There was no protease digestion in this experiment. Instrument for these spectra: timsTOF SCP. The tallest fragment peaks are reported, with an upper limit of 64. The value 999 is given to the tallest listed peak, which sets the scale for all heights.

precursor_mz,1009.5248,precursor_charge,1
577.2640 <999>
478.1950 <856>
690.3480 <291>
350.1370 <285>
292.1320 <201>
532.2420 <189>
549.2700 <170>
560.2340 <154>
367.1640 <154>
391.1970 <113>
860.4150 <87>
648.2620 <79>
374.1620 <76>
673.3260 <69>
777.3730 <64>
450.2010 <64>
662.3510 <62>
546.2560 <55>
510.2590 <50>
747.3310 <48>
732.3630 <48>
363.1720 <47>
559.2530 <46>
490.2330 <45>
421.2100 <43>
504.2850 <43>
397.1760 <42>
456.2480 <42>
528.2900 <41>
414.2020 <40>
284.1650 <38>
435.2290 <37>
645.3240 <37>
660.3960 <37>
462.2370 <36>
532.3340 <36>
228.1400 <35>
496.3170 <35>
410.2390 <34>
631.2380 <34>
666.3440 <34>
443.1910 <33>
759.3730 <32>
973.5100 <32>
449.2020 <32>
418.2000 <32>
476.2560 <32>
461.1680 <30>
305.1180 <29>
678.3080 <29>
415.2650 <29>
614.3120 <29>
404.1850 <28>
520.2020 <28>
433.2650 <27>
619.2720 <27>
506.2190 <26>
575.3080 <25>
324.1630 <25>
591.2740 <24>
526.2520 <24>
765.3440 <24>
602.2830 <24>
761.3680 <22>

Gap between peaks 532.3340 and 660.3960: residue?
The gap is 128.0620, which matches glutamine (Q), residue mass 128.0586.

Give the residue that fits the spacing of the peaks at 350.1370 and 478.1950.
The separation is 128.0580, consistent with glutamine (Q) at residue mass 128.0586.

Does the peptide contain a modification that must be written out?
No, nothing to report.

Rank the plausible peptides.
1. DAYQVLSTL [99%]

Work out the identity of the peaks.
433.2650: y4; 532.3340: y5; 660.3960: y6; 350.1370: b3; 478.1950: b4; 577.2640: b5; 690.3480: b6; 777.3730: b7; 461.1680: b4-NH3; 559.2530: b5-H2O; 560.2340: b5-NH3; 673.3260: b6-NH3; 759.3730: b7-H2O; 860.4150: b8-H2O; 450.2010: a4; 549.2700: a5; 662.3510: a6; 292.1320: internal-YQ; 363.1720: internal-AYQ; 391.1970: internal-YQV; 462.2370: internal-AYQV; 504.2850: internal-YQVL

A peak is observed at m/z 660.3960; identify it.
m/z 660.3960 is identified as y6, representing the last 6 residues (QVLSTL), charge 1+.

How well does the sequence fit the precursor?
Calculated m/z: 1009.5201; error: +4.7 ppm.